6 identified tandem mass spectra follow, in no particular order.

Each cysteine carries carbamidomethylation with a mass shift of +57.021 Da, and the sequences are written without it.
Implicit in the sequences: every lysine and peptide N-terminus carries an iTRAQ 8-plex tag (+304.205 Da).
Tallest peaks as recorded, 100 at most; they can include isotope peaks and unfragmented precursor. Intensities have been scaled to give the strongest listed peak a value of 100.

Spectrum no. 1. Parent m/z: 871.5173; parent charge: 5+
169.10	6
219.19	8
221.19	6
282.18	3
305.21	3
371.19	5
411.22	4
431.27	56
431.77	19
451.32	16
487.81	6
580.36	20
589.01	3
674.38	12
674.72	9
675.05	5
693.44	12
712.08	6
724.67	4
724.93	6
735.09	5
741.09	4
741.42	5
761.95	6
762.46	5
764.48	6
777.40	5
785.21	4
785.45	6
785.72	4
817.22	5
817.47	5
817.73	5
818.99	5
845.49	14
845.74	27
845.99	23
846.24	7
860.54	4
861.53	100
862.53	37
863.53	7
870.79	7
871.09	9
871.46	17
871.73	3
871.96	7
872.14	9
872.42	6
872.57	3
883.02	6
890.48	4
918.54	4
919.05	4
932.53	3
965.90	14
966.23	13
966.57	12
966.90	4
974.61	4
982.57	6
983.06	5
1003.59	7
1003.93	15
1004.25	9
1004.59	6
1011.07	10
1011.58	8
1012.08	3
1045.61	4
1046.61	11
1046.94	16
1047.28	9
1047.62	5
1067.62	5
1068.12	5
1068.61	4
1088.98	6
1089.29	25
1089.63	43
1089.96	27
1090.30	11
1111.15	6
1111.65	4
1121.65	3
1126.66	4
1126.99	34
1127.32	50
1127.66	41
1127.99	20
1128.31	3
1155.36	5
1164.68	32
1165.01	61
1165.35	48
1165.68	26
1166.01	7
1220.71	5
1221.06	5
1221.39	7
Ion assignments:
- y1, 451.32
- y2, 580.36
- y3, 693.44
- y4, 764.48
- y5, 861.53
- y5++, 431.27
- y6, 974.61
- y6++, 487.81
- b5, 777.40
- b6, 890.48
- b9++, 761.95
- b11++, 883.02
- b12++, 918.54
- b13++, 982.57
- b14++, 1011.07
- b15++, 1067.62
- b16++, 1111.15
- b19+++, 965.90
- b20+++, 1003.59
- b21+++, 1046.61
- b22+++, 1089.29
- b23+++, 1126.99
- b24+++, 1164.68
- b26+++, 1220.71
- internal-PA, 169.10
- internal-LPA, 282.18
- internal-IEQ, 371.19
- internal-PALE, 411.22
- y5++ isotope, 431.77
- b9++ isotope, 762.46
- y5 isotope, 862.53
- b12++ isotope, 919.05
- b19+++ isotope, 966.23
- b19+++ 2nd isotope, 966.57
- b19+++ 3rd isotope, 966.90
- b20+++ isotope, 1003.93
- b14++ isotope, 1011.58
- b14++ 2nd isotope, 1012.08
- b21+++ isotope, 1046.94
- b21+++ 2nd isotope, 1047.28
- b21+++ 3rd isotope, 1047.62
- b15++ isotope, 1068.12
- b15++ 2nd isotope, 1068.61
- b22+++ isotope, 1089.63
- b22+++ 2nd isotope, 1089.96
- b22+++ 3rd isotope, 1090.30
- b16++ isotope, 1111.65
- b23+++ isotope, 1127.32
- b23+++ 2nd isotope, 1127.66
- b23+++ 3rd isotope, 1127.99
- b24+++ isotope, 1165.01
- b24+++ 2nd isotope, 1165.35
- b24+++ 3rd isotope, 1165.68
- b26+++ isotope, 1221.06
- b26+++ 2nd isotope, 1221.39
Assignment: TADQGILSKLEAQGLSLEKIEQILPALEK with an M+1 precursor 0.90; else TADQGILSKLEAQGLSLEKIEQ[+0.9840]ILPALEK 0.10
Deamidation and a 13C precursor both add about 1 Da.

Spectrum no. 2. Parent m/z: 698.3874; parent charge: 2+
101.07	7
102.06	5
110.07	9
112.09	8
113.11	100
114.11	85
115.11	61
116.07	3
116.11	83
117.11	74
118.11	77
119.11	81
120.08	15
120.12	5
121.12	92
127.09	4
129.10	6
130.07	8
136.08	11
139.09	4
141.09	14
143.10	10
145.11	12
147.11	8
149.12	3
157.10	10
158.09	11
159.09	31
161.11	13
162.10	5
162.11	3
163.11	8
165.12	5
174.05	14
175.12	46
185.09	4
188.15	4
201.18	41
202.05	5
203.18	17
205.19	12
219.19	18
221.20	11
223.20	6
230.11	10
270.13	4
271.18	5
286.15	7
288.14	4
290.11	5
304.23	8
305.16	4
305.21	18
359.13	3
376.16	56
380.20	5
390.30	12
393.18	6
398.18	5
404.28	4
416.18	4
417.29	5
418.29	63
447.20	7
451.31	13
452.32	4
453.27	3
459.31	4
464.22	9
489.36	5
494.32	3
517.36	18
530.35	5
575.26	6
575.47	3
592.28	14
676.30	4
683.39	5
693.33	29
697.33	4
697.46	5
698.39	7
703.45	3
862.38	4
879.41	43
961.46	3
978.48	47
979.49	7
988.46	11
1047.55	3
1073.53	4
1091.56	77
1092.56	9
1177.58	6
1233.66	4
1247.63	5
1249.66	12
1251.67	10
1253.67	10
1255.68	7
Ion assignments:
- y1, 175.12
- y2, 393.18
- y3, 464.22
- y4, 592.28
- y5, 693.33
- y6, 879.41
- y7, 978.48
- b1, 418.29
- b2, 517.36
- b3, 703.45
- y1-NH3, 158.09
- y2-NH3, 376.16
- y3-NH3, 447.20
- y4-NH3, 575.26
- y4-NH3++, 288.14
- y5-NH3, 676.30
- y6-NH3, 862.38
- y7-NH3, 961.46
- a1, 390.30
- a2, 489.36
- prec++, 698.39
- internal-TQ, 230.11
- internal-VW, 286.15
- internal-AW[+31.9898], 290.11
- imm(Q), 101.07
- imm(R-NH3), 112.09
- imm(W), 159.09
- intact tag, 305.21
- tag reporter, 113.11
- tag reporter, 114.11
- tag reporter, 115.11
- tag reporter, 116.11
- tag reporter, 117.11
- tag reporter, 118.11
- tag reporter, 119.11
- tag reporter, 120.12
- tag reporter, 121.12
- y7 isotope, 979.49
Assignment: LVWTQAW[+31.9898]R 0.90

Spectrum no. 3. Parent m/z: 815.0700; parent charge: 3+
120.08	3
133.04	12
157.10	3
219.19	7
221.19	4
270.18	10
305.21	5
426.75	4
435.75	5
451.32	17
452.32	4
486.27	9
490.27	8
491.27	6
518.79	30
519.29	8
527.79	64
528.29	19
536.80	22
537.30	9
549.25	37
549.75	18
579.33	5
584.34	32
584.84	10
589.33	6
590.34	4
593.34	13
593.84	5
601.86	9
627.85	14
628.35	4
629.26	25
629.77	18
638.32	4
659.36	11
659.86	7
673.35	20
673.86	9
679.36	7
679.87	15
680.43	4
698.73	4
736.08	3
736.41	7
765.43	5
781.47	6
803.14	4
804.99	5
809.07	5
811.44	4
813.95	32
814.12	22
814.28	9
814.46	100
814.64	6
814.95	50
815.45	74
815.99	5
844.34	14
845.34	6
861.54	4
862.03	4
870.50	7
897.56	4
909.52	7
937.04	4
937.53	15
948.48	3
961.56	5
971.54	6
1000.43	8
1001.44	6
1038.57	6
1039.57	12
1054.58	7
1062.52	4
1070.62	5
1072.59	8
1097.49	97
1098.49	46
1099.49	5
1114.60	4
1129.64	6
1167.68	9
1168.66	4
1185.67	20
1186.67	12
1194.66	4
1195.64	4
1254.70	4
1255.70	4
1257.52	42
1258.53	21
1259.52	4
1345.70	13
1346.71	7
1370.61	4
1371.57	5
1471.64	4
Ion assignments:
- y6, 844.34
- y8, 1000.43
- y9, 1097.49
- y9++, 549.25
- y10, 1257.52
- y10++, 629.26
- y11, 1370.61
- y12, 1471.64
- b5, 870.50
- b5++, 435.75
- b6, 971.54
- b6++, 486.27
- b7, 1072.59
- b7++, 536.80
- b8, 1185.67
- b8++, 593.34
- b9, 1345.70
- b9++, 673.35
- b5-H2O++, 426.75
- b7-H2O, 1054.58
- b7-H2O++, 527.79
- b8-H2O, 1167.68
- b8-H2O++, 584.34
- prec-NH3+++, 809.07
- internal-GV, 157.10
- imm(C(cam)), 133.04
- intact tag, 305.21
- b7-H2O++ isotope, 528.29
- b7++ isotope, 537.30
- y9++ isotope, 549.75
- b8-H2O++ isotope, 584.84
- b8++ isotope, 593.84
- y10++ isotope, 629.77
- b9++ isotope, 673.86
- y6 isotope, 845.34
- y8 isotope, 1001.44
- y9 isotope, 1098.49
- y9 2nd isotope, 1099.49
- b8 isotope, 1186.67
- y10 isotope, 1258.53
- y10 2nd isotope, 1259.52
- b9 isotope, 1346.71
Assignment: HVDTLTTICPGVFDDEYR with an M+1 precursor 0.90

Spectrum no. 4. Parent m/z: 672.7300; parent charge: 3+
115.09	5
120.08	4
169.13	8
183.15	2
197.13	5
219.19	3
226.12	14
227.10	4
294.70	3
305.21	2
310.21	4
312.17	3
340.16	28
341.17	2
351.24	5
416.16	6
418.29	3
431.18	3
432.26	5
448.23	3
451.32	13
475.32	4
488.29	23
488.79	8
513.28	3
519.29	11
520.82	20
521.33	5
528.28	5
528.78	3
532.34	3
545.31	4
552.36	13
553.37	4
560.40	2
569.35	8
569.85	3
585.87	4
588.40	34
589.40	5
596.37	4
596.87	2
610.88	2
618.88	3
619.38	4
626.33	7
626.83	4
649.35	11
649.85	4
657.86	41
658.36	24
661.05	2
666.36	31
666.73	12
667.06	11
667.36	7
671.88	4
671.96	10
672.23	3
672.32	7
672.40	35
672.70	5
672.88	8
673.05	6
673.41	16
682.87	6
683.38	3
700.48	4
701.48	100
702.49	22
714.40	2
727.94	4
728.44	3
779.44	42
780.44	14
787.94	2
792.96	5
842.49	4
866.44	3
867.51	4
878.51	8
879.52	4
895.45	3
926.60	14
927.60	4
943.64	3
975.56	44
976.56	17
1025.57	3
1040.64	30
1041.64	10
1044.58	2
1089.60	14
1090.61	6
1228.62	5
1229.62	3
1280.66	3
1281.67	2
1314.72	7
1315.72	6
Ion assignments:
- y4, 432.26
- y5, 519.29
- y6, 666.36
- y7, 779.44
- y8, 878.51
- y9, 975.56
- y9++, 488.29
- y10, 1089.60
- y10++, 545.31
- y12, 1314.72
- y12++, 657.86
- y13++, 714.40
- b1, 418.29
- b2, 475.32
- b3, 588.40
- b4, 701.48
- b6, 926.60
- b7, 1040.64
- y12-NH3++, 649.35
- a3, 560.40
- prec-NH3+++, 666.73
- prec+++, 672.40
- internal-PV-CO, 169.13
- internal-PV, 197.13
- internal-PQ, 226.12
- internal-PVL, 310.21
- internal-PQN, 340.16
- intact tag, 305.21
- internal-PQN isotope, 341.17
- y9++ isotope, 488.79
- b3 isotope, 589.40
- y12-NH3++ isotope, 649.85
- y12++ isotope, 658.36
- prec-NH3+++ isotope, 667.06
- y6 isotope, 667.36
- b4 isotope, 702.49
- y7 isotope, 780.44
- y8 isotope, 879.52
- b6 isotope, 927.60
- y9 isotope, 976.56
- b7 isotope, 1041.64
- y10 isotope, 1090.61
- y12 isotope, 1315.72
Assignment: LGIIPQNPVLFSGTVR with an M+1 precursor 0.99

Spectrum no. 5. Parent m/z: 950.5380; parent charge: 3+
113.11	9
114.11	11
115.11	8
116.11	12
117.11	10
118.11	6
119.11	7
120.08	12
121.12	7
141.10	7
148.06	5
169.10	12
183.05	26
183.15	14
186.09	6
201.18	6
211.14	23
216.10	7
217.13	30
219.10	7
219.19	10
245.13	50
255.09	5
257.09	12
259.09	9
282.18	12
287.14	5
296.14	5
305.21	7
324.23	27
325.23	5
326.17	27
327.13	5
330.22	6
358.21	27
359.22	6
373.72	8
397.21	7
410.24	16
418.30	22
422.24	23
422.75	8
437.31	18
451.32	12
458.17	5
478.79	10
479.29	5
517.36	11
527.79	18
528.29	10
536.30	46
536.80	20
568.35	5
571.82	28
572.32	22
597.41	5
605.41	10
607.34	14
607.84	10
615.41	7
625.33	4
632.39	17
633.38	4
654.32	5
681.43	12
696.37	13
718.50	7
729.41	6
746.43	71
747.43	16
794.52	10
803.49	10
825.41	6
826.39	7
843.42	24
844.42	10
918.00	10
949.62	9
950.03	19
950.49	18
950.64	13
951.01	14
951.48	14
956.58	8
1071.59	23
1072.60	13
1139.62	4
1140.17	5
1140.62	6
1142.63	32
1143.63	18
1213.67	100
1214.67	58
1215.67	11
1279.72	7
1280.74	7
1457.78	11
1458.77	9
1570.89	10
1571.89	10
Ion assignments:
- y1, 148.06
- y2, 219.10
- y8, 843.42
- y12, 1279.72
- b1, 418.30
- b2, 517.36
- b3, 632.39
- b4, 746.43
- b6, 956.58
- b7, 1071.59
- b8, 1142.63
- b9, 1213.67
- b11, 1457.78
- b12, 1570.89
- y8-H2O, 825.41
- y8-NH3, 826.39
- b4-NH3, 729.41
- internal-LPA, 282.18
- internal-TNA, 287.14
- internal-LPL, 324.23
- internal-PLD, 326.17
- internal-DNP, 327.13
- internal-PFL, 358.21
- internal-PALQ, 410.24
- internal-LPLL, 437.31
- internal-PFLPL, 568.35
- internal-PALQTN, 625.33
- internal-PFLPLL, 681.43
- intact tag, 305.21
- tag reporter, 113.11
- tag reporter, 114.11
- tag reporter, 115.11
- tag reporter, 116.11
- tag reporter, 117.11
- tag reporter, 118.11
- tag reporter, 119.11
- tag reporter, 121.12
- internal-LPL isotope, 325.23
- internal-PFL isotope, 359.22
- b4 isotope, 747.43
- y8 isotope, 844.42
- b7 isotope, 1072.60
- b8 isotope, 1143.63
- b9 isotope, 1214.67
- b9 2nd isotope, 1215.67
- b11 isotope, 1458.77
- b12 isotope, 1571.89
Assignment: LVDNPLDAAPFLPLLLPALQTNAE 0.99

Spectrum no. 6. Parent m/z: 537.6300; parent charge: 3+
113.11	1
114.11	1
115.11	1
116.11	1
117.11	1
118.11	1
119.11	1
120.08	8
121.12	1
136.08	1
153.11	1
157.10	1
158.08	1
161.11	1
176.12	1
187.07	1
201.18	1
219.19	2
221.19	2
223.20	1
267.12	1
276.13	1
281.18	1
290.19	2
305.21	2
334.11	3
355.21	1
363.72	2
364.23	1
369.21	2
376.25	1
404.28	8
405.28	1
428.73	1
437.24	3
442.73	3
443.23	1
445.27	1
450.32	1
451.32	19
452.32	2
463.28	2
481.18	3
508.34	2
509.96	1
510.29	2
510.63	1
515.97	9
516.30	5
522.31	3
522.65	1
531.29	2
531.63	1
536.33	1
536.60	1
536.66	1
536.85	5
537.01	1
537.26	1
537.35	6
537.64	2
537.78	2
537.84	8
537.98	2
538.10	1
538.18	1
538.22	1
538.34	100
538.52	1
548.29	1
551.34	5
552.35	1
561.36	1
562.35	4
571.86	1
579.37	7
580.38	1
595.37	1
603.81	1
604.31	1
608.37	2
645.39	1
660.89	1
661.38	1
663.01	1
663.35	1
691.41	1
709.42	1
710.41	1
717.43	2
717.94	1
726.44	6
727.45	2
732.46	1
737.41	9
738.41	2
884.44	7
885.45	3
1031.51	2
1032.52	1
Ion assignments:
- y1, 451.32
- y2, 579.37
- y2++, 290.19
- y3, 726.44
- y3++, 363.72
- y4++, 437.24
- y7++, 603.81
- b1, 404.28
- b2, 551.34
- b3, 608.37
- b4, 737.41
- b5, 884.44
- b6, 1031.51
- y2-NH3, 562.35
- y3-NH3, 709.42
- y3-NH3++, 355.21
- y4-NH3++, 428.73
- prec-CH4SO+++, 515.97
- prec-H2O+++, 531.29
- internal-GE, 187.07
- internal-FQ, 276.13
- internal-GEM[+15.9949], 334.11
- internal-FGEM[+15.9949], 481.18
- intact tag, 305.21
- tag reporter, 113.11
- tag reporter, 114.11
- tag reporter, 115.11
- tag reporter, 116.11
- tag reporter, 117.11
- tag reporter, 118.11
- tag reporter, 119.11
- tag reporter, 121.12
- y3++ isotope, 364.23
- b1 isotope, 405.28
- y1 isotope, 452.32
- prec-CH4SO+++ isotope, 516.30
- prec-H2O+++ isotope, 531.63
- b2 isotope, 552.35
- y2 isotope, 580.38
- y3 isotope, 727.45
- b4 isotope, 738.41
- b5 isotope, 885.45
- b6 isotope, 1032.52
Assignment: VFGEM[+15.9949]FQK with an M+1 precursor 0.99

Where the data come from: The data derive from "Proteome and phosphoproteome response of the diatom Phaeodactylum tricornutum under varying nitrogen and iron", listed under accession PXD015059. Origin (species): Phaeodactylum tricornutum. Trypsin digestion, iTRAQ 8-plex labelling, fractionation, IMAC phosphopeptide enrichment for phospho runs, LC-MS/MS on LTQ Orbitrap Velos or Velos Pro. Proteolysis was carried out with trypsin. Which instrument? LTQ Orbitrap Velos.